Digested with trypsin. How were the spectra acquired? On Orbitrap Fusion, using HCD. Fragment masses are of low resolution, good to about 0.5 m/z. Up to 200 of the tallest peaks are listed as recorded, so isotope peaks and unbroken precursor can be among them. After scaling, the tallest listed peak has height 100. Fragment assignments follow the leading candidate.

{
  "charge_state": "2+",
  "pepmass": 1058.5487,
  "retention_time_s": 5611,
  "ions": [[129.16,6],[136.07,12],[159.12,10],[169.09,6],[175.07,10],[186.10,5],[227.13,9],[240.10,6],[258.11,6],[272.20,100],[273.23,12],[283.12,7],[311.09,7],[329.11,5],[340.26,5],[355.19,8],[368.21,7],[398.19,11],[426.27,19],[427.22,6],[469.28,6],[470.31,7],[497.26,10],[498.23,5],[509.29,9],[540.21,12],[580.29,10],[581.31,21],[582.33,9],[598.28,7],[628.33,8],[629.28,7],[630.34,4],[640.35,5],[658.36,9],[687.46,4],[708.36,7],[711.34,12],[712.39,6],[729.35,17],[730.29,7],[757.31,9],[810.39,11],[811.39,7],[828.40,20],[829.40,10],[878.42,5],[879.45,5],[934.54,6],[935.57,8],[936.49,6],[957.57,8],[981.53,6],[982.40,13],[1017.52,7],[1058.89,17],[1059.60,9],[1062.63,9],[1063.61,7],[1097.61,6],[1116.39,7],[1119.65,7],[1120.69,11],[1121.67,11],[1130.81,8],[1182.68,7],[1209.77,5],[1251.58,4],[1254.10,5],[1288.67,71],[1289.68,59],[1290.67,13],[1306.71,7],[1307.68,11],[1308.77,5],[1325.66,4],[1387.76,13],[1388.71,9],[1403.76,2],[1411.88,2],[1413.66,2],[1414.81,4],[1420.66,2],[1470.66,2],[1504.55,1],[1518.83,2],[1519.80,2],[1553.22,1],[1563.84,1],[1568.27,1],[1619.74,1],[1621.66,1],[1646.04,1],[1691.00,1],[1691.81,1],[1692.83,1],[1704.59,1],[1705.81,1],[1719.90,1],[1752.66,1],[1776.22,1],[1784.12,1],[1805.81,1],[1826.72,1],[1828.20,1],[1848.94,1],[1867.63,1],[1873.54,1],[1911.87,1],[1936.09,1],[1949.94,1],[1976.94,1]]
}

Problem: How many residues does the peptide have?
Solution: Its length is 20 residues.

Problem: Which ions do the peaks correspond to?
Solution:
175.07	y1 +R
272.20	y2 +P
581.31	y5 +PPD
1062.63	y10
1288.67	y12 +PE
1387.76	y13 +V
169.09	b2 +AP
240.10	b3 +A
426.27	b4 +W
497.26	b5 +A
598.28	b6 +T
729.35	b7 +M
828.40	b8 +V
580.29	b6-18
711.34	b7-18
810.39	b8-18
398.19	a4
469.28	a5
159.12	imm(W)
427.22	b4 13C
582.33	y5 13C
712.39	b7-18 13C
730.29	b7 13C
829.40	b8 13C
1063.61	y10 13C
1289.68	y12 13C
1388.71	y13 13C

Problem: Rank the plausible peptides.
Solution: APAWATMVPEPISALPPDPR [confident]

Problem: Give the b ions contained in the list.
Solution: b2, b3, b4, b5, b6, b7 and b8.

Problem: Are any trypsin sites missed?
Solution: Missed cleavages: none.